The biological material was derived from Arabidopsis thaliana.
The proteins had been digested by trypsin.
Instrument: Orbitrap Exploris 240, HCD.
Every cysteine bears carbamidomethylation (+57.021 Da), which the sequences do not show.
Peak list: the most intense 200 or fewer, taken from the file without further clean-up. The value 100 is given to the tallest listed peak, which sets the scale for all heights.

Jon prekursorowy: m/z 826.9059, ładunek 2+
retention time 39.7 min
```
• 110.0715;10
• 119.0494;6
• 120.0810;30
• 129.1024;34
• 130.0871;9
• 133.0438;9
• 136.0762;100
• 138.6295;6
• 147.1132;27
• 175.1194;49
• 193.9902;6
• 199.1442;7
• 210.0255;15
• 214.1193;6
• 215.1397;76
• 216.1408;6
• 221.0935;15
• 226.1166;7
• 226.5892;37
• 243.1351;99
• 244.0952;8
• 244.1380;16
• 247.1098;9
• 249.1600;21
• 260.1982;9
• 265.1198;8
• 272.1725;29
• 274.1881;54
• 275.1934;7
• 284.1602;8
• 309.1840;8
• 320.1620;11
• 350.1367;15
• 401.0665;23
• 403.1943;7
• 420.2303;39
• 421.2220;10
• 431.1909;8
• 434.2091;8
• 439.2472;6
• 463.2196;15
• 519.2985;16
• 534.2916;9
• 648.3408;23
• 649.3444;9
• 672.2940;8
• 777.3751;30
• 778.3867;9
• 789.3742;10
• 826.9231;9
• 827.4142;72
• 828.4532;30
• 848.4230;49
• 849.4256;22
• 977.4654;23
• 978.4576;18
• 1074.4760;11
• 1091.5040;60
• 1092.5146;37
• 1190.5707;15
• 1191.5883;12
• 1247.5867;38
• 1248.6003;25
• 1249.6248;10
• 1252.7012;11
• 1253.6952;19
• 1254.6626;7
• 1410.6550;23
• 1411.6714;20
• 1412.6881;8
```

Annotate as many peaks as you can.
y1-H2O 129.1024, y1-NH3 130.0871, Imm-C(cam) 133.0438, Imm-Y 136.0762, y1 147.1132, int VN 214.1193, a2 215.1397, a2 isotope 216.1408, int YG 221.0935, b2 243.1351, int NQ[+0.9840] 244.0952, b2 isotope 244.1380, y2 260.1982, int YGV 320.1620, int EYG 350.1367, y3 420.2303, b4 463.2196, y4 519.2985, y5 648.3408, y5 isotope 649.3444, y6 777.3751, y7 848.4230, y7 isotope 849.4256, y8 977.4654, y9-NH3 1074.4760, y9 1091.5040, y9 isotope 1092.5146, y10 1190.5707, y11 1247.5867, y11 isotope 1248.6003, y12 1410.6550

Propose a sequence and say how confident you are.
IEYGVNQ[+0.9840]AEEVCIK, 0.98

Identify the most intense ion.
The peak at m/z 136.0762 is Imm-Y: the immonium ion of tyrosine.

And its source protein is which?
NAD(P)H-quinone oxidoreductase subunit J, chloroplastic (ndhJ, P56754), residues 74 to 87.

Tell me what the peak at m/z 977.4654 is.
m/z 977.4654 = y8; the last 8 residues (QAEEVCIK), charge 1+.

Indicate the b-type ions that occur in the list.
b2 and b4.